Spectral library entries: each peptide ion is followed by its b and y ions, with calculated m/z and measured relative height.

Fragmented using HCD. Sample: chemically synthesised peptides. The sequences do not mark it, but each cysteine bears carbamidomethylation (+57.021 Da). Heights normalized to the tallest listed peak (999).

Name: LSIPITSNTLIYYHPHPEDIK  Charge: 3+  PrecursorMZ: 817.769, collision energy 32
147.113 280 y1
201.123 434 b2
260.197 636 y2
314.207 24 b3
375.224 94 y3
411.260 49 b4
418.219 42 y7(2+)
486.749 32 y8(2+)
504.266 38 y4
601.319 790 y5
649.812 97 y10(2+)
706.354 64 y11(2+)
738.378 154 y6
762.896 66 y12(2+)
813.420 72 y13(2+)
835.431 999 y7
870.441 65 y14(2+)
913.957 174 y15(2+)
964.481 624 y16(2+)
972.490 274 y8
974.520 40 b17(2+)
1021.023 115 y17(2+)
1069.549 451 y18(2+)
1096.555 16 b19(2+)
1135.553 233 y9
1298.616 433 y10
1411.700 274 y11
1524.785 88 y12
1625.832 40 y13
1739.875 33 y14
1826.907 26 y15
1927.955 23 y16

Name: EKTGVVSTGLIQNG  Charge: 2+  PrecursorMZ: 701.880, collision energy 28
190.082 911 y2
258.145 316 b2
318.141 999 y3
359.193 252 b3
515.282 251 b5
607.343 166 b12(2+)
614.351 447 b6
789.410 368 y8
802.430 179 b8
859.452 208 b9
888.479 186 y9
972.536 959 b10
1085.620 951 b11
1213.679 610 b12

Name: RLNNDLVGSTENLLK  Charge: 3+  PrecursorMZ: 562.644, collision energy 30
147.113 67 y1
187.144 3 y3(2+)
249.643 14 b4(2+)
260.197 39 y2
270.192 24 b2
307.156 158 b5(2+)
359.211 15 y6(2+)
363.698 32 b6(2+)
373.281 20 y3
384.235 44 b3
402.727 4 y7(2+)
413.233 52 b7(2+)
441.743 6 b8(2+)
480.772 16 y9(2+)
487.324 51 y4
498.278 87 b4
613.305 999 b5
616.366 75 y5
713.868 11 b13(2+)
717.414 83 y6
726.389 827 b6
770.410 20 b14(2+)
804.446 96 y7
825.458 139 b7
861.468 683 y8
882.479 38 b8
960.536 166 y9
969.511 4 b9
1073.620 4 y10

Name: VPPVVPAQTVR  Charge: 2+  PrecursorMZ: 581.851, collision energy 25
175.119 4 y1
197.128 273 b2
274.187 1 y2
294.181 22 b3
336.195 3 y6(2+)
375.235 1 y3
385.730 5 y7(2+)
393.250 51 b4
483.790 116 y9(2+)
492.318 101 b5
503.294 1 y4
532.317 999 y10(2+)
574.331 3 y5
589.371 1 b6
660.408 1 b7
671.383 208 y6
770.452 50 y7
869.520 23 y8
966.573 543 y9
1063.626 6 y10

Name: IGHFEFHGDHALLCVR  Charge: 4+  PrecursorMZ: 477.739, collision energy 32
171.113 49 b2
175.119 149 y1
217.613 18 y3(2+)
274.155 59 y4(2+)
274.187 111 y2
290.166 25 y7(3+)
292.645 5 b5(2+)
308.172 144 b3
330.697 26 y5(2+)
366.215 4 y6(2+)
393.177 172 b10(3+)
416.856 58 b11(3+)
434.218 712 y3
434.745 100 y7(2+)
442.224 38 y11(3+)
454.551 13 b12(3+)
455.240 37 b4
463.219 3 b8(2+)
485.238 9 y12(3+)
492.258 15 y8(2+)
520.769 124 y9(2+)
534.261 69 y13(3+)
547.302 999 y4
579.947 141 y14(3+)
584.283 70 b5
589.262 489 b10(2+)
598.955 240 y15(3+)
624.781 253 b11(2+)
660.386 378 y5
662.833 91 y11(2+)
681.323 40 b12(2+)
727.354 70 y12(2+)
731.423 146 y6
737.865 3 b13(2+)
800.888 201 y13(2+)
868.482 43 y7
925.432 7 b8
983.509 13 y8
1177.589 7 y10
1248.554 2 b11

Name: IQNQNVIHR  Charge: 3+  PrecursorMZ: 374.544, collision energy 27
156.593 26 y2(2+)
175.119 395 y1
213.135 43 y3(2+)
242.150 188 b2
262.669 13 y4(2+)
312.178 686 y2
319.690 15 y5(2+)
356.193 56 b3
383.720 38 y6(2+)
425.262 999 y3
440.741 249 y7(2+)
484.251 106 b4
504.770 116 y8(2+)
524.330 261 y4
598.294 122 b5
638.373 350 y5
697.363 23 b6
766.432 107 y6
880.475 33 y7

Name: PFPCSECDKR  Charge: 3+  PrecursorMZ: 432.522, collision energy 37
152.111 8 y2(2+)
175.119 449 y1
245.128 134 b2
289.639 24 y4(2+)
303.214 999 y2
354.161 9 y5(2+)
397.677 35 y6(2+)
418.241 63 y3
477.692 126 y7(2+)
502.212 11 b4
526.218 151 y8(2+)
578.271 181 y4
707.314 144 y5
794.346 538 y6
954.377 534 y7
1051.430 22 y8

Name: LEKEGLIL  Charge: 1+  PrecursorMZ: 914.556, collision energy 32
243.134 187 b2
371.229 329 b3
500.271 512 b4
557.293 402 b5
670.377 999 b6
672.429 395 y6
783.461 540 b7

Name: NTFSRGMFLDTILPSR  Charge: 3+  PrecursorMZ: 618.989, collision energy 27
175.119 90 y1
180.106 33 y3(2+)
216.098 180 b2
236.648 43 y4(2+)
343.713 20 y6(2+)
359.204 819 y3
363.166 27 b3
397.684 25 b7(2+)
401.227 21 y7(2+)
471.219 63 b8(2+)
472.288 999 y4
527.761 40 b9(2+)
585.274 86 b10(2+)
585.372 444 y5
606.299 30 b5
635.798 237 b11(2+)
686.420 332 y6
746.901 163 y13(2+)
794.361 170 b7
801.446 613 y7
820.435 571 y14(2+)
870.959 86 y15(2+)
914.531 87 y8
941.430 350 b8
1054.514 115 b9
1061.599 25 y9
1169.541 127 b10
1270.589 142 b11
1383.673 34 b12

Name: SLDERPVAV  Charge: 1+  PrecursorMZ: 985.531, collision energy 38
189.123 85 y2
201.123 245 b2
316.150 321 b3
385.245 295 y4
541.346 240 y5
601.294 417 b5
670.388 999 y6

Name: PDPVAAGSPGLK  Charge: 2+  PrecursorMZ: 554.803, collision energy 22
147.113 8 y1
213.087 230 b2
260.197 2 y2
310.140 24 b3
409.208 78 b4
414.271 25 y4
448.764 999 y10(2+)
480.245 65 b5
501.303 14 y5
506.277 63 y11(2+)
551.282 66 b6
558.325 109 y6
608.304 10 b7
629.362 110 y7
695.336 9 b8
700.399 197 y8
799.467 39 y9
896.520 319 y10
962.494 3 b11
1011.547 33 y11